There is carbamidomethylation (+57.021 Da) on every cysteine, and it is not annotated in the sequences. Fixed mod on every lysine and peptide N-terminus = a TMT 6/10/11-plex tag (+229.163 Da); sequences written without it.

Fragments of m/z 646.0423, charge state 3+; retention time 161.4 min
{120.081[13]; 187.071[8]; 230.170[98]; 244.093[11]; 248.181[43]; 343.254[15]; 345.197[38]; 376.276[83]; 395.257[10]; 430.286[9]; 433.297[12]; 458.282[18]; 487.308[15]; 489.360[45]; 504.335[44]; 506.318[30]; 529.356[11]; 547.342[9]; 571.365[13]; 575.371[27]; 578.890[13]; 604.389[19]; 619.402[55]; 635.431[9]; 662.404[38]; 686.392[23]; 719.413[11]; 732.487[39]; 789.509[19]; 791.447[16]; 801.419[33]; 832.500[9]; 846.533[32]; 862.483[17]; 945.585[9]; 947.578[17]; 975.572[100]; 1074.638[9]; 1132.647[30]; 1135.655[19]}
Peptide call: LYILGGEVAESAQK
Chance of being right: 0.99
PTMs: only the fixed ones
Elemental formula: C82[13C]8H148N18[15N]2O26
Calculated monoisotopic mass: 1935.1083 Da
Precursor error: -1.7 ppm
Matched intensity: 63%
Backbone bonds with an ion: 13 of 13
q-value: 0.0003
Source protein: PAX-interacting protein 1 (PAXIP1, Q6ZW49)
Residues: 886-899
Taxon: Homo sapiens
Observed mass: 1935.105 Da
Order taken from the database: none
Fragment assignments: int GE at 187.071, intact tag at 230.170, int GGE at 244.093, b1 at 343.254, y1 at 376.276, y2-NH3 at 487.308, y2 at 504.335, b2 at 506.318, y3 at 575.371, b3 at 619.402, y4 at 662.404, b4 at 732.487, b5 at 789.509, y5 at 791.447, b6 at 846.533, y6 at 862.483, a7 at 947.578, b7 at 975.572, b8 at 1074.638

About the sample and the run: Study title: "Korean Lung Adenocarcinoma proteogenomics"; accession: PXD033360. The origin of the sample is Homo sapiens. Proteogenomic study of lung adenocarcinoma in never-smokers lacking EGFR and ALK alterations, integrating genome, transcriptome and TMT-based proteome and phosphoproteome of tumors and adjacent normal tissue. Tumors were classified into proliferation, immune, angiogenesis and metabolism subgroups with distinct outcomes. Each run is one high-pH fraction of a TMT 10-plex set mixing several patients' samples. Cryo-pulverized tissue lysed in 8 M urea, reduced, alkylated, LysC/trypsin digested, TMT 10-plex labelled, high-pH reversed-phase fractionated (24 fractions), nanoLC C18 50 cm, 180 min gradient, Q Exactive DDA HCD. The sample: material: lung tissue; clinical group: never-smoker lung adenocarcinoma without EGFR or ALK alteration; extract: tryptic peptides, high-pH reversed-phase fraction, global proteome; fraction: 15. Protein cleavage by trypsin. Instrument: Q Exactive, HCD.